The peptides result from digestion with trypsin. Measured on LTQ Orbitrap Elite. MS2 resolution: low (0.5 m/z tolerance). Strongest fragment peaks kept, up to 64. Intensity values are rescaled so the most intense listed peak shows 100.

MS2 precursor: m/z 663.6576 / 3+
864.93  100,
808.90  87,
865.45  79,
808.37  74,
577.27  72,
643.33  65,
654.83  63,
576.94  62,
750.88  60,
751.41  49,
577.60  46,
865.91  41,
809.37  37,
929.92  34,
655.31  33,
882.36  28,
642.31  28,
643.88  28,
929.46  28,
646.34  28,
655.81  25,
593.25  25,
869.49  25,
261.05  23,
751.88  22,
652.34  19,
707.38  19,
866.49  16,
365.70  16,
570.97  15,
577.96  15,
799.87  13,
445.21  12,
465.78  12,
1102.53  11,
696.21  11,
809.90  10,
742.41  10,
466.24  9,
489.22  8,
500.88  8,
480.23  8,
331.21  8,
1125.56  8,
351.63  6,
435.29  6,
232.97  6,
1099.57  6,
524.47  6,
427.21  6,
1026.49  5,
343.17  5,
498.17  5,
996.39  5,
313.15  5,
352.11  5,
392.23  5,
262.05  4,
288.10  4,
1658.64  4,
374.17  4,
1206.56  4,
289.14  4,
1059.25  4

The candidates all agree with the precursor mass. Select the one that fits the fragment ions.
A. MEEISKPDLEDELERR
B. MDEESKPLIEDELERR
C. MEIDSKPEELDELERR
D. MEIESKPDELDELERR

Answer: C
Ion matches (b and y): 9 for A, 8 for B, 15 for C and 11 for D.

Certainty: 0.99
Assignments:
* 232.97 = a2
* 261.05 = b2
* 313.15 = y2-H2O
* 331.21 = y2
* 351.63 = y5^2+
* 374.17 = b3
* 465.78 = b8^2+ or y7^2+
* 489.22 = b4
* 500.88 = y12^3+
* 577.27 = y14^3+
* 643.33 = y10^2+
* 707.38 = y11^2+
* 750.88 = y12^2+
* 799.87 = y13-NH3^2+ or y13-H2O^2+
* 808.37 = y13^2+
* 864.93 = y14^2+
* 929.92 = y15^2+
* 1658.64 = b14